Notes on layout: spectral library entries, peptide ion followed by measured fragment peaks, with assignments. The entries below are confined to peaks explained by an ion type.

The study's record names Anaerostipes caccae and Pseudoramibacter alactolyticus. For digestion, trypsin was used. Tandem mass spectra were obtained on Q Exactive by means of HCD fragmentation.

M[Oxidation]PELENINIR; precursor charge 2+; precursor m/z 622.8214
-----
86.097/100 immonium L/I
87.056/12 immonium N
102.056/14 immonium E
112.087/5 immonium R-NH3
158.092/8 y(1)-NH3
175.119/23 y(1)
181.097/14 b(2)-CH4SO
217.100/6 a(2)
245.096/9 b(2)
310.137/7 b(3)-CH4SO
402.242/9 y(3)
590.821/49 prec-CH4SO 2+
614.307/7 prec-NH3 2+
629.374/22 y(5)
740.406/5 y(6)-H2O
758.413/30 y(6)
871.501/26 y(7)
1000.531/16 y(8)
1097.591/8 y(9)
-----
P(correct): 99%

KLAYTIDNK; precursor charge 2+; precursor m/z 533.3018
-----
74.061/6 immonium T
84.081/90 immonium K-NH3
86.097/28 immonium L/I
87.056/7 immonium N
101.107/8 a(1)
129.102/100 y(1)-H2O
130.086/7 y(1)-NH3
136.076/6 immonium Y
147.113/12 y(1)
224.175/5 b(2)-H2O
242.186/6 b(2)
243.145/3 y(2)-H2O
244.129/8 y(2)-NH3
261.155/26 y(2)
313.224/3 b(3)
336.156/4 int. AYT
359.156/4 y(3)-NH3
376.181/9 y(3)
489.274/12 y(4)
590.312/7 y(5)
753.372/6 y(6)
805.434/6 b(7)
806.418/5 y(7)-H2O
824.416/18 y(7)
937.487/11 y(8)
-----
P(correct): 99%

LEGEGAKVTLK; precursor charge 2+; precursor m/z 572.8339
-----
84.045/5 immonium E-H2O
84.081/30 immonium K-NH3
86.097/100 immonium L/I
102.056/10 immonium E
129.103/55 y(1)-H2O
130.087/17 y(1)-NH3
147.113/30 y(1)
215.139/58 a(2)
243.134/29 b(2)
244.093/4 int. GEG
260.198/6 y(2)
300.155/11 b(3)
361.243/5 y(3)
451.770/20 y(9) 2+
507.284/11 y(10)-H2O 2+
516.294/16 y(10) 2+
716.465/20 y(7)
845.507/6 y(8)
867.460/6 b(9)-H2O
885.462/6 b(9)
902.531/52 y(9)
998.533/4 b(10)
1031.560/10 y(10)
-----
P(correct): 99%